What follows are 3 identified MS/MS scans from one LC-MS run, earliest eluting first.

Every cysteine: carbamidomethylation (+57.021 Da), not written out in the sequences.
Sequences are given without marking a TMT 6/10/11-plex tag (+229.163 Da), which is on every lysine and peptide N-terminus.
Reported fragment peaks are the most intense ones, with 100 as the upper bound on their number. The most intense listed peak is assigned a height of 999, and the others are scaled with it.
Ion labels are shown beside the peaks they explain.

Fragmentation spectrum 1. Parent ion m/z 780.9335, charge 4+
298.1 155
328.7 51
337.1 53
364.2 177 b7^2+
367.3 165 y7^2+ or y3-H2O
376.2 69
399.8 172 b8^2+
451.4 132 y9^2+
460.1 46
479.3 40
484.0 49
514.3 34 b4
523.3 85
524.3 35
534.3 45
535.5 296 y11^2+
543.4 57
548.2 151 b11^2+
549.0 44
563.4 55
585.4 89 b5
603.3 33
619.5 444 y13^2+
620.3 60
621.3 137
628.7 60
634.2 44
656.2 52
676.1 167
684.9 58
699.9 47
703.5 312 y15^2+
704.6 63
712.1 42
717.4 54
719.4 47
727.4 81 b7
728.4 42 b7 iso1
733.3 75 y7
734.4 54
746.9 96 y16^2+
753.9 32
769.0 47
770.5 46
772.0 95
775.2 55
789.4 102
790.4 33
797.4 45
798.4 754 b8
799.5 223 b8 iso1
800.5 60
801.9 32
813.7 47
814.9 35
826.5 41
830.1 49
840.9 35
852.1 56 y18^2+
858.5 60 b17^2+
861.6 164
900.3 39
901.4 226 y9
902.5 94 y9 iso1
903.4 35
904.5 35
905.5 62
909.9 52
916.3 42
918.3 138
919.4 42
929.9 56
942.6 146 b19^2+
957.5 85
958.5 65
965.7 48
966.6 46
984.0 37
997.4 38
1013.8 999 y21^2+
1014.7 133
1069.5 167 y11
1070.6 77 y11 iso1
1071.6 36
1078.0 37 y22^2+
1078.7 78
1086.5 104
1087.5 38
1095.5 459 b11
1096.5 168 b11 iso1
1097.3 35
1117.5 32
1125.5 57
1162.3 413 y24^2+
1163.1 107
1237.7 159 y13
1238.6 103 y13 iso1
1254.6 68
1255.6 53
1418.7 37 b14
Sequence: AAAAAAAAPAEPPEPLSPAPAPAPAPPGPLPR
Confidence in the match: 0.90
Monoisotopic mass: 3119.6971 Da
Precursor error: +2.5 ppm
Intensity explained: 61%

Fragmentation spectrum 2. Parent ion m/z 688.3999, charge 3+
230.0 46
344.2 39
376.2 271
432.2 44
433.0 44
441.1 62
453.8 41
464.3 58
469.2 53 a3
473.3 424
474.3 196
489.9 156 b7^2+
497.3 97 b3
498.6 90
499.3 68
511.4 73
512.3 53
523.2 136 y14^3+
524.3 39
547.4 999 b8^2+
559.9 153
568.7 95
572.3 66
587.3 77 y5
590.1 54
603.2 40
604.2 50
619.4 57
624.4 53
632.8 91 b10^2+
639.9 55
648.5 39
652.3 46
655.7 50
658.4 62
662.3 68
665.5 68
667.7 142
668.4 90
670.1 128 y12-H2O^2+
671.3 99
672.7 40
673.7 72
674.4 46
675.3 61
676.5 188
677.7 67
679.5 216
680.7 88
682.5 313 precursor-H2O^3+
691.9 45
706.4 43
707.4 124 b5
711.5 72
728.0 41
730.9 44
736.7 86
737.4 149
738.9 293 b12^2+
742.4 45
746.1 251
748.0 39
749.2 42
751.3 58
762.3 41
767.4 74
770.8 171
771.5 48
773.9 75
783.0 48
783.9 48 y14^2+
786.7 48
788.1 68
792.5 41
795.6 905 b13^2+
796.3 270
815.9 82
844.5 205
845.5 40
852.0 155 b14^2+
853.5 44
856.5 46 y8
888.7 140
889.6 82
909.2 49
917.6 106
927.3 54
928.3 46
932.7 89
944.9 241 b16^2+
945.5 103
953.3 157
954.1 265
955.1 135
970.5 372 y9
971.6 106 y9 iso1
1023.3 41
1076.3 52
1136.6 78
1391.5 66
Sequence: GPLPLRDDNGIVLLGER
Confidence in the match: 0.99
Monoisotopic mass: 2062.1738 Da
Precursor error: +2.0 ppm
Intensity explained: 37%

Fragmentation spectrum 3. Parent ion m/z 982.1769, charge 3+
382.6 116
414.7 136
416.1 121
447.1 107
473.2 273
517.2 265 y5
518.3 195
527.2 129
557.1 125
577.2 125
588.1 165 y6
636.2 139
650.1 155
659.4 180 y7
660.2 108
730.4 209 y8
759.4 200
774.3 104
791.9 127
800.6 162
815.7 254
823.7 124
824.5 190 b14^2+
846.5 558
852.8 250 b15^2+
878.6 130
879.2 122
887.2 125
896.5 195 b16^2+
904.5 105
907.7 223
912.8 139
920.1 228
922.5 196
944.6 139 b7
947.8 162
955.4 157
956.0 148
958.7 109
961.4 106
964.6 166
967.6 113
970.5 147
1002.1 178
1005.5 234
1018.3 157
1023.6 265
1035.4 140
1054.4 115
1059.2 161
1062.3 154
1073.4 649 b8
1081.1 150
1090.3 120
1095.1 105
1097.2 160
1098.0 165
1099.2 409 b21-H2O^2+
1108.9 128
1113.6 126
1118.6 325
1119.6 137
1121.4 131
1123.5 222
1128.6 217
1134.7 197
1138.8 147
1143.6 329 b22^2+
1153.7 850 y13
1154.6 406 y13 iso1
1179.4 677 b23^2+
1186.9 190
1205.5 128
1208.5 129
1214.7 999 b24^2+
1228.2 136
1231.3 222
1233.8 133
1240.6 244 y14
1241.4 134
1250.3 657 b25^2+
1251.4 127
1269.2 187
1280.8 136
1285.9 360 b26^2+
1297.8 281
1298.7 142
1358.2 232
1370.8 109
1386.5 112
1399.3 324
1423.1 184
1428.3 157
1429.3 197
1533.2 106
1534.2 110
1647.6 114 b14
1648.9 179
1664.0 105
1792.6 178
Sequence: VLNTSSLESATDEAGSPLAAAAAAAAAER
Confidence in the match: 0.90
Monoisotopic mass: 2943.4988 Da
Precursor error: +3.4 ppm
Intensity explained: 35%

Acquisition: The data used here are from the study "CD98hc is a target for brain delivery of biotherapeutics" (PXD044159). Origin (species): Homo sapiens. The study engineers an Fc-based transport vehicle binding CD98hc (SLC3A2) to carry antibodies across the blood-brain barrier, and characterises its kinetics and biodistribution in knock-in mice and cynomolgus monkeys. These runs are TMT-multiplexed proteomics of isolated brain vessels (capillaries), likely used to profile membrane transporter targets such as CD98hc at the blood-brain barrier. The runs are two TMT sets, each split into 8 high-pH fractions. Cleaved with trypsin. The mass spectrometer used was Orbitrap Fusion, with CID as the fragmentation method. Fragment masses are of low resolution, good to about 0.5 m/z.